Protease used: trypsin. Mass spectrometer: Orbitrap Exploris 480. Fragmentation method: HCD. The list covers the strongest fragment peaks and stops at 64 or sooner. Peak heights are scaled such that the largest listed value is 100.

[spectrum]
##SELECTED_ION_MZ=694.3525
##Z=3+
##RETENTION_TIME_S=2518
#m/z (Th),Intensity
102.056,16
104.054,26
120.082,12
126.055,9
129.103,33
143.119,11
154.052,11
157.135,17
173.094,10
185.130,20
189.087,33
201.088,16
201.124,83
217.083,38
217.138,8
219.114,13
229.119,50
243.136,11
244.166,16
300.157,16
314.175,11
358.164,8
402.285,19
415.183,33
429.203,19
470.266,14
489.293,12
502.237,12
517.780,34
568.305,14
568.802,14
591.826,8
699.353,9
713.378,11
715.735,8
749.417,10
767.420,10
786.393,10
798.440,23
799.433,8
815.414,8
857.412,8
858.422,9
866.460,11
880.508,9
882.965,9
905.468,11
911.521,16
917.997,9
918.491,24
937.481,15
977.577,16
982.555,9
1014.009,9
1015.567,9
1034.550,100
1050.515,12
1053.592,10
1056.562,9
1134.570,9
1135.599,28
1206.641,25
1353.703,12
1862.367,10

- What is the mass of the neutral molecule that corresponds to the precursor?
  M = (m/z − 1.00728) × 3 = 2080.036 Da.

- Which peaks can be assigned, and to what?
  402.285 y3 +VRK, 866.460 y7, 1034.550 y9 +PA, 517.780 y9^2+, 1135.599 y10 +T, 568.305 y10^2+, 1206.641 y11 +A, 1353.703 y12 +F, 229.119 b2 +DL, 300.157 b3 +A, 415.183 b4 +D, 129.103 y1-H2O, 857.412 b8-H2O, 201.124 a2, 157.135 int LA-CO, 173.094 int AT, 185.130 int LA, 201.088 int EA, 219.114 int AF, 243.136 int IE, 314.175 int IEA, 358.164 int DIE, 429.203 int ADIE, 102.056 imm E, 104.054 imm M, 120.082 imm F, 568.802 y10^2+ isotope, 858.422 b8-H2O isotope

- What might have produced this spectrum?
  {"DLADIEAFATPAFMADVRK": 0.99}

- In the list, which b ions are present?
  b2, b3 and b4.

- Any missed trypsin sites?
  1 left uncut: after R18.

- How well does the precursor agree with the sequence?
  theoretical_mz=694.3506; error=+2.8 ppm.